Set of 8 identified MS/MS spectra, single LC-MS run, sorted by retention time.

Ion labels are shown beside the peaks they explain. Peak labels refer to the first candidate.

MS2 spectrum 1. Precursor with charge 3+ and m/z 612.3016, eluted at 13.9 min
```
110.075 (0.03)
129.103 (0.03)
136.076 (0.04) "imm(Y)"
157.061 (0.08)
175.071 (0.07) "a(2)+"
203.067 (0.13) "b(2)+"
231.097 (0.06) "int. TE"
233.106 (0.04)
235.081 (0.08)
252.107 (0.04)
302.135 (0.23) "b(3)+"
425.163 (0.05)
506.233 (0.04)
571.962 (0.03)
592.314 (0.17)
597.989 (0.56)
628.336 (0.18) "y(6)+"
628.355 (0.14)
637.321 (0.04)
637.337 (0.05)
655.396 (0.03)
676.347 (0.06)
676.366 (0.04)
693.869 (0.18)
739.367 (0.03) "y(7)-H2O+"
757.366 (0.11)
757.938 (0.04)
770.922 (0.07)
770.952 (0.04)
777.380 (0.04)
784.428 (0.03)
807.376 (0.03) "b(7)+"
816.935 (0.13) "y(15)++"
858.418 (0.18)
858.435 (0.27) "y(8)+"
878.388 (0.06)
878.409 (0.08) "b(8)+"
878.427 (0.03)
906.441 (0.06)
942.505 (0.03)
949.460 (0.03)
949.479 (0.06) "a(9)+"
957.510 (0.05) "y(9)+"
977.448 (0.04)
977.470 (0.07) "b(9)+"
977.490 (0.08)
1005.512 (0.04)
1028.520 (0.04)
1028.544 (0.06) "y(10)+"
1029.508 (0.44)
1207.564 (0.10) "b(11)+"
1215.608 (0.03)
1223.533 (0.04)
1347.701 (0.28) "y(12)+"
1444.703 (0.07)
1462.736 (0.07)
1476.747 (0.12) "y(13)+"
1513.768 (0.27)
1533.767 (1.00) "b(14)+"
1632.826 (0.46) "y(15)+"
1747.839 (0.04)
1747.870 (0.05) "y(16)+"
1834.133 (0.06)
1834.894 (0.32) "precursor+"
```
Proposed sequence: SDVGEYRAVTELGRPDA
Est. probability: 99%
Not ruled out: -
Cleavages seen: 10 of 16; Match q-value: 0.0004; Organism: Homo sapiens; Residues whose order the peaks leave open: Y6-R7, T10-E11, L12-R14, P15-A17

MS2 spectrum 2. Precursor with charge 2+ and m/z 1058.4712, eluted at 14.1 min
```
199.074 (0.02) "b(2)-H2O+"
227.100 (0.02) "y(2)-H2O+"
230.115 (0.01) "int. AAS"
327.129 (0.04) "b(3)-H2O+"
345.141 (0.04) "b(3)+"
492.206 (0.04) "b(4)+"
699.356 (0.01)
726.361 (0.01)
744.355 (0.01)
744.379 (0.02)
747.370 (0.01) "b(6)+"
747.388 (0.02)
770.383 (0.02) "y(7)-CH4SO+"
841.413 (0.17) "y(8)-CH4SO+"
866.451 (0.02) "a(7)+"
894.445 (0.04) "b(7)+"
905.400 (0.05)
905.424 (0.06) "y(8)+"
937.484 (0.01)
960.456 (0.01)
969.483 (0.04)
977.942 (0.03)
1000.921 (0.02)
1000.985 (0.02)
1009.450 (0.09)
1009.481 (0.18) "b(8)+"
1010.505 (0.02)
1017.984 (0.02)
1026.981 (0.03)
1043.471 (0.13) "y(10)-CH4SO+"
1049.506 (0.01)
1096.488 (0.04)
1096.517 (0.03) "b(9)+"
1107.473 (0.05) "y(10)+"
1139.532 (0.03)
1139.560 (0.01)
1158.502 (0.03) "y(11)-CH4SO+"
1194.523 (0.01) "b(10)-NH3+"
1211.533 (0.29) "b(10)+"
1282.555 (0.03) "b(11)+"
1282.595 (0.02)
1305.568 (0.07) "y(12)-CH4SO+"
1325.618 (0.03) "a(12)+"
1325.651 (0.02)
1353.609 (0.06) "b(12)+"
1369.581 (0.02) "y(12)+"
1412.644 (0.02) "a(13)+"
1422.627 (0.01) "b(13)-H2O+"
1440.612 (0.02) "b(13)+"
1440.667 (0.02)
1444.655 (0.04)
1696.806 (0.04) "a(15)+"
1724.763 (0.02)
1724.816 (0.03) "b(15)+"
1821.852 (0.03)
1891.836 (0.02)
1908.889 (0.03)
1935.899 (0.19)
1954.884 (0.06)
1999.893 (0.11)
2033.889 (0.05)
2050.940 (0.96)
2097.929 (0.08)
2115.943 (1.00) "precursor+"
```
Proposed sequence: DTQFVRFDSDAASQRM[+15.9949]EP
Est. probability: 99%
Not ruled out: -
Cleavages seen: 11 of 17; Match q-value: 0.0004; Organism: Homo sapiens; Residues whose order the peaks leave open: D1-Q3, V5-R6, Q14-R15, M16-P18

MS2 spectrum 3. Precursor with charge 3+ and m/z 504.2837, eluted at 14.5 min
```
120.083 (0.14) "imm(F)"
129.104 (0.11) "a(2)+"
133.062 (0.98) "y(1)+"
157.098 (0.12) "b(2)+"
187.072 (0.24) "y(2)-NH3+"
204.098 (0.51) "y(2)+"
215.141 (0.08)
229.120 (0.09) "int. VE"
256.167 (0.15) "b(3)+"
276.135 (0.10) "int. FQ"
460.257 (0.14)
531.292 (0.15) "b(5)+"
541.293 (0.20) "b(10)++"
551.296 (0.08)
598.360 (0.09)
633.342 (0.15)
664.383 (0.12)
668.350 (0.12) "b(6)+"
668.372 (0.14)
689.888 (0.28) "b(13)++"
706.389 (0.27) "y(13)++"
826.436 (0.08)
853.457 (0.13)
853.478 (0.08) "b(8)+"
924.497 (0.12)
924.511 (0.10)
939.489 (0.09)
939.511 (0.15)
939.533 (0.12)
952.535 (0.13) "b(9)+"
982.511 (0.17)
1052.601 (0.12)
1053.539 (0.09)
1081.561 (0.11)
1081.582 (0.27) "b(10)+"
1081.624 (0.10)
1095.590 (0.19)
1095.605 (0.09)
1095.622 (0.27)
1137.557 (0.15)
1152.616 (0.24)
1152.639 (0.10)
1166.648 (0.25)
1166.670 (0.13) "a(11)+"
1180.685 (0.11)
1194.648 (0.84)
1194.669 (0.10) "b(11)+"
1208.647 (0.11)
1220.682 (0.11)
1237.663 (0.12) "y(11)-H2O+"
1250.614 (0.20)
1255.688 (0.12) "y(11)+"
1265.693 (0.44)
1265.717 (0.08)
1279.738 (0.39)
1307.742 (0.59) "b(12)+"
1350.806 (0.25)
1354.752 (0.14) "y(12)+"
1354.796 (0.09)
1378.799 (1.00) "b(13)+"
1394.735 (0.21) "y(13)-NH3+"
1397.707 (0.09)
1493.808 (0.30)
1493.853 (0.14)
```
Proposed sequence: VGVFQHGKVEIIAN
Est. probability: 99%
Not ruled out: -
Cleavages seen: 11 of 13; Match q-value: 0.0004; Residues whose order the peaks leave open: F4-Q5, G7-K8

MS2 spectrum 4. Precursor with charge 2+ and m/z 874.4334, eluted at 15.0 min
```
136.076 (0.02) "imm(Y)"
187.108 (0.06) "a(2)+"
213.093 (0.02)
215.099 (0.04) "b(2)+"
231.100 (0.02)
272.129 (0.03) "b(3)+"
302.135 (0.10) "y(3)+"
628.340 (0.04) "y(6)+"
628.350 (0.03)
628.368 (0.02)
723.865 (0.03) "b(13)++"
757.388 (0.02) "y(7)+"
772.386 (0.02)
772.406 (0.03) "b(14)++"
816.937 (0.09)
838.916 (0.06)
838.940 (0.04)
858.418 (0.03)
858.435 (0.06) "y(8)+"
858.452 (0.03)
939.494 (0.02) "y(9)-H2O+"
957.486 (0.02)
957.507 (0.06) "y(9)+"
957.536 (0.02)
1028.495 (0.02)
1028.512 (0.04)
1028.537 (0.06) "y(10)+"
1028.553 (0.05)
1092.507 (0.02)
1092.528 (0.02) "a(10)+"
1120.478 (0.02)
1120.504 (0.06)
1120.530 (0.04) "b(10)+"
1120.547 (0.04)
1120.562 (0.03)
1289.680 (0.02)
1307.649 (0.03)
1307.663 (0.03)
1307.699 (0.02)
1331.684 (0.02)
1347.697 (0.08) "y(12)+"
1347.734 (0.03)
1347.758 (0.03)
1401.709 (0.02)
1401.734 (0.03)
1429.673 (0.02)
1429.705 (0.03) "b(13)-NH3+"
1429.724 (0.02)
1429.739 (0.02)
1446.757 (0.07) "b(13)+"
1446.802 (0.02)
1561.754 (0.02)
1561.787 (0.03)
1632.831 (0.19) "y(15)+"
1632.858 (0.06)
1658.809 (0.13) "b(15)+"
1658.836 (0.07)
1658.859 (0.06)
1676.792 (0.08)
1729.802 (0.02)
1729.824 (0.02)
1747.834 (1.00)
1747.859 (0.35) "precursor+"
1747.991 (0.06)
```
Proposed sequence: DVGEYRAVTELGRPDA
Est. probability: 99%
Not ruled out: -
Cleavages seen: 12 of 15; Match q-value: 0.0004; Organism: Homo sapiens; Residues whose order the peaks leave open: Y5-R6, L11-R13

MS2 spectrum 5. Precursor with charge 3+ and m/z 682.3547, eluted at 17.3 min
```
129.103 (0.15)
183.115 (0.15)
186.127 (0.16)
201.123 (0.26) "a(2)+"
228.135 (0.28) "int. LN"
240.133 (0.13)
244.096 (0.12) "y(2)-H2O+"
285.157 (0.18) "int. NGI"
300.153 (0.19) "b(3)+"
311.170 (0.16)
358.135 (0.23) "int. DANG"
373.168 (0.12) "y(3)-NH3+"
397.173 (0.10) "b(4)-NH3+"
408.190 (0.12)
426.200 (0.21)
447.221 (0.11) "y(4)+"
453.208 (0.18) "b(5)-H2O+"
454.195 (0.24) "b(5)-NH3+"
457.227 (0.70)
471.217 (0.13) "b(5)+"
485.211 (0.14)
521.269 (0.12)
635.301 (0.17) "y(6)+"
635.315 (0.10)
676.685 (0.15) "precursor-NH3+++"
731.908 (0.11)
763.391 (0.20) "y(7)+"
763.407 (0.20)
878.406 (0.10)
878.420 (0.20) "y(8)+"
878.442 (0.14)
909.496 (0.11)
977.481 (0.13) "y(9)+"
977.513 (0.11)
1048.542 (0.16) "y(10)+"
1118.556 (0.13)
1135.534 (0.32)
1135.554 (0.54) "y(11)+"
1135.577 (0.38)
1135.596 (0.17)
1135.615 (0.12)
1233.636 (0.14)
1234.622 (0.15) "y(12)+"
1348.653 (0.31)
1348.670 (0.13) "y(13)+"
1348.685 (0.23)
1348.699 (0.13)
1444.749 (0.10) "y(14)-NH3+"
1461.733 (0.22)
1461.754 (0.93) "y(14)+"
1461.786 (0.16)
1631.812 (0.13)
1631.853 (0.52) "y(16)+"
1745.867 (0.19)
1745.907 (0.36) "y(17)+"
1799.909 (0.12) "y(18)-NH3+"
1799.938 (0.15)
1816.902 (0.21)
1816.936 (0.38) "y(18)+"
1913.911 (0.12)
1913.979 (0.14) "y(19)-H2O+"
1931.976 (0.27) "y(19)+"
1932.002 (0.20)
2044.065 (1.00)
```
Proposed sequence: IDANGILNVSAVDKSTGKEN
Est. probability: 99%
Not ruled out: -
Cleavages seen: 15 of 19; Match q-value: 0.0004; Organism: Homo sapiens; Residues whose order the peaks leave open: S15-T16, G17-N20

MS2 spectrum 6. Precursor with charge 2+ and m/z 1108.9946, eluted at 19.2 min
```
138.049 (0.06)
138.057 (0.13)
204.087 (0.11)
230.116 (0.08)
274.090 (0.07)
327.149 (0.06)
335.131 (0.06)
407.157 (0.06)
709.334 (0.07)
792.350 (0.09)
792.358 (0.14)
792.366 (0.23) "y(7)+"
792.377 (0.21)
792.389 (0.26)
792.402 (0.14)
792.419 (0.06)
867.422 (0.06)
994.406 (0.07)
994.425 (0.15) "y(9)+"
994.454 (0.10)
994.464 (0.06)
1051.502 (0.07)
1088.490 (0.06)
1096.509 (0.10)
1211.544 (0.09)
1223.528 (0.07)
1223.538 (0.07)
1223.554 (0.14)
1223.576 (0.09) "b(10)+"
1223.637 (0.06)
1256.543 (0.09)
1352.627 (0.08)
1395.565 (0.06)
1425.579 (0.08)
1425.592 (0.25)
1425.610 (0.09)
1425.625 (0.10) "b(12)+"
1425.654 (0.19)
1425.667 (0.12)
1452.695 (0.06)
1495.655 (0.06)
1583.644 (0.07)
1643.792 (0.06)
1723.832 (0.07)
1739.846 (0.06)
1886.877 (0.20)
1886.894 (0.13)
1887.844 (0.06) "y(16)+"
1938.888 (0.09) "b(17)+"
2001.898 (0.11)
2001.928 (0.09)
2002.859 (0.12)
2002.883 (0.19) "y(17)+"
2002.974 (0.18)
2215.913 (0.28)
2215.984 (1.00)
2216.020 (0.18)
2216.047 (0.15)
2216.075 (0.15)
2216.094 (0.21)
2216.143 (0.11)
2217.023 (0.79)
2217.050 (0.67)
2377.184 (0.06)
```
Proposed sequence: VDDTQFVRFDSDAASQRME
Est. probability: 90%
Not ruled out: -
Cleavages seen: 5 of 18; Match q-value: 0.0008; Organism: Homo sapiens; Residues whose order the peaks leave open: V1-D2, T4-D10, S11-D12, A13-R17, M18-E19

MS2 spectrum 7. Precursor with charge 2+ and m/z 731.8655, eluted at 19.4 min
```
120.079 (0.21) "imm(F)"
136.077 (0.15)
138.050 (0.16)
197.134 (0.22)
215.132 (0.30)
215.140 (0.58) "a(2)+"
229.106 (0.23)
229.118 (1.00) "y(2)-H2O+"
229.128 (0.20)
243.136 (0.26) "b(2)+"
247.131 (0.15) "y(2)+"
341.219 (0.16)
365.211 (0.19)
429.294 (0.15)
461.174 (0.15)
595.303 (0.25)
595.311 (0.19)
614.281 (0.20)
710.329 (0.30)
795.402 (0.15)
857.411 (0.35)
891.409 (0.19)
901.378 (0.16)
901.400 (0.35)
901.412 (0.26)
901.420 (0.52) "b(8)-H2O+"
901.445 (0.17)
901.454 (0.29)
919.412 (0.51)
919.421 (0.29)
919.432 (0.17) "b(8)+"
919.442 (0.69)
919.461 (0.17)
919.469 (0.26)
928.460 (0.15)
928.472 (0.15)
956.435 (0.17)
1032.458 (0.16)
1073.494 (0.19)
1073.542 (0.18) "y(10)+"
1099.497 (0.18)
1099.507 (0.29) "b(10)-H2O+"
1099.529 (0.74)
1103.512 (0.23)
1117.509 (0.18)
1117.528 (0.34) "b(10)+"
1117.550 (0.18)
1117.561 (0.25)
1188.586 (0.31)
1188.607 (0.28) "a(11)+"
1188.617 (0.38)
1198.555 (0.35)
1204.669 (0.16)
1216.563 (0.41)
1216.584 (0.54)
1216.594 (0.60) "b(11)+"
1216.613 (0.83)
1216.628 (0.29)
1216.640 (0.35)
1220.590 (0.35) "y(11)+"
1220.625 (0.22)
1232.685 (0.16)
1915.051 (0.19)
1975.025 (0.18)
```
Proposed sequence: EIFDSRGNPTVEV
Est. probability: 90%
Not ruled out: -
Cleavages seen: 5 of 12; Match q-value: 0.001; Organism: Homo sapiens; Residues whose order the peaks leave open: E1-I2, D4-N8, P9-T10, E12-V13

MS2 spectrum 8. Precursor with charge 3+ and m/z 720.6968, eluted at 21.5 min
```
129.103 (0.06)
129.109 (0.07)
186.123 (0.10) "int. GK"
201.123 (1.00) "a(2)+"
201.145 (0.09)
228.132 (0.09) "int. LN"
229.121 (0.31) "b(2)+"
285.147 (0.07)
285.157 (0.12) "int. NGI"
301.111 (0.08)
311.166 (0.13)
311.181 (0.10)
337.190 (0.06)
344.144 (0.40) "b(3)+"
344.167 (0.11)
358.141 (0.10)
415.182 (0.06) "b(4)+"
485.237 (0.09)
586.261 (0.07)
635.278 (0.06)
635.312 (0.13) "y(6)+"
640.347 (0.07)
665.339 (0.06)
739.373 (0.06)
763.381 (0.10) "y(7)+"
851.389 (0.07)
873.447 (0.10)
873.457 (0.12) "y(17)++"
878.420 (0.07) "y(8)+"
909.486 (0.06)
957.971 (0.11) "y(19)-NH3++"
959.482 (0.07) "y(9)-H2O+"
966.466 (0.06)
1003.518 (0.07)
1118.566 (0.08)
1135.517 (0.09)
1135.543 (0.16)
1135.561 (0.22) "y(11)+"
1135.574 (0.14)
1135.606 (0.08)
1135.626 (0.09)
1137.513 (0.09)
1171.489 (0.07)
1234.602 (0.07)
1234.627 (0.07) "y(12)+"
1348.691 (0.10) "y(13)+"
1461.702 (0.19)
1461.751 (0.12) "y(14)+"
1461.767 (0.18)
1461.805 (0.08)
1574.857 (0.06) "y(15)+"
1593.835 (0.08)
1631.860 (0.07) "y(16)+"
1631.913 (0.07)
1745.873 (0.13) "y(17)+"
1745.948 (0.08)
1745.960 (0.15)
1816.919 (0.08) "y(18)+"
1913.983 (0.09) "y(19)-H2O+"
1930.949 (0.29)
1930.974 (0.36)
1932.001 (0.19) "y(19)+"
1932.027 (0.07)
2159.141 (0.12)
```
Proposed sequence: DIDANGILNVSAVDKSTGKEN
Est. probability: 99%
Not ruled out: -
Cleavages seen: 12 of 20; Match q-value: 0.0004; Organism: Homo sapiens; Residues whose order the peaks leave open: D1-I2, S11-V13, S16-N21

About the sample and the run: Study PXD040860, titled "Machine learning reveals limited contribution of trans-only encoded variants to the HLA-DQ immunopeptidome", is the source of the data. The sample was sourced from Homo sapiens. Sample conditions: run type: fraction series; strain: IHW09090; material: HLA-homozygous B lymphoblastoid cells; medium: RPMI with 15% fetal bovine serum and sodium pyruvate; extract: HLA-DQ-bound peptides (SPVL3 antibody affinity eluate); fraction: RP-HPLC fraction 20. The samples were not digested with a protease. The instrument in this experiment was TripleTOF 5600.